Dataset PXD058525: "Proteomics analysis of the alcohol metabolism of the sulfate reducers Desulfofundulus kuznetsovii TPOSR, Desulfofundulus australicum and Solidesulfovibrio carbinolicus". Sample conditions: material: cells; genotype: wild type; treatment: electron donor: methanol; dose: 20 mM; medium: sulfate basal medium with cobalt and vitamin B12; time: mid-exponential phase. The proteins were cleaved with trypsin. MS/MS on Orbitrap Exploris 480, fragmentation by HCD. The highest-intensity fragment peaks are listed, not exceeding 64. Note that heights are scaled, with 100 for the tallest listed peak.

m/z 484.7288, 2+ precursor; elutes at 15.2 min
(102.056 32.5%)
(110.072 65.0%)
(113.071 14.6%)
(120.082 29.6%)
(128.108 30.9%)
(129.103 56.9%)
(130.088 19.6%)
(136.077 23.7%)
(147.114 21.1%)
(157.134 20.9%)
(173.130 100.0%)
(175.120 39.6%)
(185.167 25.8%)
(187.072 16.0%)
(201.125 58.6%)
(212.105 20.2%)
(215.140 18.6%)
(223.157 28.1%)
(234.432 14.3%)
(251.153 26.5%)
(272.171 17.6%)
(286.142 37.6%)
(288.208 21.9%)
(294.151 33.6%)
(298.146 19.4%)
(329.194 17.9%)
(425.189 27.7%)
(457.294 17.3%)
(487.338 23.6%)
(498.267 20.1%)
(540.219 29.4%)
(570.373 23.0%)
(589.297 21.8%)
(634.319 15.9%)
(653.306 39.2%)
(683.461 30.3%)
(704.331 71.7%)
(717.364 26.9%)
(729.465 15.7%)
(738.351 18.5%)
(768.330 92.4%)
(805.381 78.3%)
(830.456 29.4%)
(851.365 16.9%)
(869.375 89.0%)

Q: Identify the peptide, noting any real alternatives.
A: VTDLDMM(+15.99)K
P(correct): 0.90
Close rivals: VTDLDM(+15.99)MK (0.05)

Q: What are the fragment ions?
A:
173.130,a2
768.330,y6
869.375,y7
805.381,y7-CH4SO
704.331,y6-CH4SO
201.125,b2
129.103,y1-H2O
653.306,y5
294.151,y2
540.219,y4
425.189,y3
147.114,y1
130.088,y1-NH3
298.146,b3-H2O
851.365,y7-H2O

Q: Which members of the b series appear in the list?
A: b2.

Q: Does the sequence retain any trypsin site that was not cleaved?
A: Zero missed sites.

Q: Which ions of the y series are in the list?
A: y1, y2, y3, y4, y5, y6 and y7.